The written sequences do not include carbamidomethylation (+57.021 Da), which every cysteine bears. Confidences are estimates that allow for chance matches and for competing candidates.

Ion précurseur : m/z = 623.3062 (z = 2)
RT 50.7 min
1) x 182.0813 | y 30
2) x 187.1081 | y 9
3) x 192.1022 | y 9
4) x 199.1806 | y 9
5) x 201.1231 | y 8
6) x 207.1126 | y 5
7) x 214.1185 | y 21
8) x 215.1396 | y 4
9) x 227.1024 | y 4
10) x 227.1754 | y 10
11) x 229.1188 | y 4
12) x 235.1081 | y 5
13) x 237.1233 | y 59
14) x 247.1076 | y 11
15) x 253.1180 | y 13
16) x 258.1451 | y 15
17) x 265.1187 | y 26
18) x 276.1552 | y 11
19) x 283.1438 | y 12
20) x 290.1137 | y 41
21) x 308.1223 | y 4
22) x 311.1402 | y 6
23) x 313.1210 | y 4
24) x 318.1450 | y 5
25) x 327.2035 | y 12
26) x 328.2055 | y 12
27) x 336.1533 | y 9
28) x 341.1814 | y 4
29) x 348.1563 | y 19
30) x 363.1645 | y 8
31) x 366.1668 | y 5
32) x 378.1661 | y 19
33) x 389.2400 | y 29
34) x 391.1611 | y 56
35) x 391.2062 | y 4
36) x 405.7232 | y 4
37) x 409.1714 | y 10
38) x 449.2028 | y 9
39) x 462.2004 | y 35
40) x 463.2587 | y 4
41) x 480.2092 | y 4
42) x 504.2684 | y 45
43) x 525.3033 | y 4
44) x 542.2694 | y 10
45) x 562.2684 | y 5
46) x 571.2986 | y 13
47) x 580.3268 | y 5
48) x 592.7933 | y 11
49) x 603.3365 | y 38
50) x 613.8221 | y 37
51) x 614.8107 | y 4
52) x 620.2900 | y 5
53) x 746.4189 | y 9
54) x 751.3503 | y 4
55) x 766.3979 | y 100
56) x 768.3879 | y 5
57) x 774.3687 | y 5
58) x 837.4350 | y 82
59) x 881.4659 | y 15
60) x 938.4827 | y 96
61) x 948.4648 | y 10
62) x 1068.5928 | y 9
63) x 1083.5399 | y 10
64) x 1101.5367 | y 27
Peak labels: y2 (276.1552), y3 (389.2400), y4 (504.2684), y5 (603.3365), y6 (766.3979), y7 (837.4350), y8 (938.4827), y9 (1101.5367), b2 (308.1223), b3 (409.1714), b4 (480.2092), y2-H2O (258.1451), y9-H2O (1083.5399), y9-H2O^2+ (542.2694), b2-H2O (290.1137), b3-H2O (391.1611), b4-H2O (462.2004), int DL-CO (201.1231), int AY-CO (207.1126), int DL (229.1188), int AY (235.1081), int YT-CO (237.1233), int YT-H2O (247.1076), int YT (265.1187), int YTA-H2O (318.1450), int YTA (336.1533), int YVD (378.1661), int AYVD (449.2028)
ID: (+43.01)-TYTAYVDLEK (confident)
Chemical formula: C56H84N12O20
Precursor error: +4.3 ppm
Explained intensity: 69%
Stretches of unproven order: E9-K10

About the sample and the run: Biological source: Homo sapiens. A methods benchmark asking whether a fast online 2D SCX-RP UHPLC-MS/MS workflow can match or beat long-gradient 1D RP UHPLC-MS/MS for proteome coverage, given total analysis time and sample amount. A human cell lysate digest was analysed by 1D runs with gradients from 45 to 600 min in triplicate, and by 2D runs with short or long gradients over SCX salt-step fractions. Sample details: run type: fraction series; material: cell lysate tryptic digest; method: 2D SCX-RP UHPLC-MS/MS, short gradients; fraction: SCX flow-through. Protease used: trypsin. Fragmented by HCD.